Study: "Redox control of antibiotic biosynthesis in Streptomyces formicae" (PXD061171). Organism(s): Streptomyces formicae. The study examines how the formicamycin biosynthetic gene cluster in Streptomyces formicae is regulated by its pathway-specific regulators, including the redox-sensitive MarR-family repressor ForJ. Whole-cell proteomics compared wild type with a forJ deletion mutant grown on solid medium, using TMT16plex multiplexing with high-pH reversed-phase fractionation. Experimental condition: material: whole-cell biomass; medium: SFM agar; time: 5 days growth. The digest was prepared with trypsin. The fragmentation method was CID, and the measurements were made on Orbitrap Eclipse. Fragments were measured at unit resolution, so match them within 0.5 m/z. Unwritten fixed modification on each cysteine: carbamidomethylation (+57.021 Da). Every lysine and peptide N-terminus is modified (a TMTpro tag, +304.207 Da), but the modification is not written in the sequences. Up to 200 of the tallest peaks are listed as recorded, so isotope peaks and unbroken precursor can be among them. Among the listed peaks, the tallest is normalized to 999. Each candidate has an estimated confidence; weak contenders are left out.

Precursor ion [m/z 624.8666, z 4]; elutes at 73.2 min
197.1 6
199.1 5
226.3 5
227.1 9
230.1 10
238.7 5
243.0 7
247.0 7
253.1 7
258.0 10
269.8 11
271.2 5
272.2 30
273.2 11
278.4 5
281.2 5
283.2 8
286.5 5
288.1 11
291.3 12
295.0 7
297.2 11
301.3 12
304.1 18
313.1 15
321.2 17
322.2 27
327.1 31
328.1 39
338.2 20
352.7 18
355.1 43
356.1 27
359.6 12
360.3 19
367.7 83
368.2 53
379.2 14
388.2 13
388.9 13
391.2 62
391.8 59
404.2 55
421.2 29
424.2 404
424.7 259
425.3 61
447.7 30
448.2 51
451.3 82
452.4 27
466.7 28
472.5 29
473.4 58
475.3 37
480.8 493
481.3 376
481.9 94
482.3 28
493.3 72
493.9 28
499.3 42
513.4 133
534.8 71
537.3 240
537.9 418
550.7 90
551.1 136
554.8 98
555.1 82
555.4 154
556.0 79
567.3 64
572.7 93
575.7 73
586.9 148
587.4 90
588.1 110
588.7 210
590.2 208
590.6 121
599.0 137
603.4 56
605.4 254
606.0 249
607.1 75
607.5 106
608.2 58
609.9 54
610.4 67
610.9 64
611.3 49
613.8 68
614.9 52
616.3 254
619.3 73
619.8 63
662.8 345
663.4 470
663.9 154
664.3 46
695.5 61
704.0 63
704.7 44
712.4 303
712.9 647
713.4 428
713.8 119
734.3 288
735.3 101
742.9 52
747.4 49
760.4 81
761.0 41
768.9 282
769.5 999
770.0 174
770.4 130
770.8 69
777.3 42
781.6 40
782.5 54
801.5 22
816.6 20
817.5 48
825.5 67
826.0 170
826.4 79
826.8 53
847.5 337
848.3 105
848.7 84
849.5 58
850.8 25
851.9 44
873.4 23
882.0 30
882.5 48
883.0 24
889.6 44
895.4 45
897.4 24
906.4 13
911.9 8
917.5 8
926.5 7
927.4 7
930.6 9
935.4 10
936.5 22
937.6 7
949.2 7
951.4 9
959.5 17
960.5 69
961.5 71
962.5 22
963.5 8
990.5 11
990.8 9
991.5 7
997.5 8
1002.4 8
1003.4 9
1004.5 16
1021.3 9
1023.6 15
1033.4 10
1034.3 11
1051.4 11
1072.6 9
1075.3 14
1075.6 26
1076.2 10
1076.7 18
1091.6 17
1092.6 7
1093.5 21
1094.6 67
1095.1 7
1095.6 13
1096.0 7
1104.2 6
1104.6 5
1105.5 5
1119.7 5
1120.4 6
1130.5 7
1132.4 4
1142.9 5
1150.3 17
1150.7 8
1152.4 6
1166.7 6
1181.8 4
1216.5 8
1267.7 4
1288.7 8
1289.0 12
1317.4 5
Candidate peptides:
1. DDAQLILVDTPGLHKPR (confidence 99%)
Mods: only the fixed ones
Elemental formula: C99[13C]14H188N26[15N]4O32
Precursor mass error: +0.6 ppm
Matched intensity: 35%
From protein: GTPase Era (era, A0A291Q827)
Protein's organism: Streptomyces formicae
Stretches of unproven order: D1-Q4, P11-K15, P16-R17
Interpreted peaks: y2 = 272.2, y7^2 = 554.8, y8^2 = 605.4, y9^2 = 663.4, y10^2 = 712.9, y11^2 = 769.5, y12^2 = 825.5, y12^3 = 550.7, y13^2 = 882.0, y13^3 = 588.7, b4 = 734.3, b4^2 = 367.7, b5 = 847.5, b5^2 = 424.2, b6 = 960.5, b6^2 = 480.8, b7^2 = 537.3, b8^2 = 586.9, b4 13C = 735.3, b5 13C = 848.3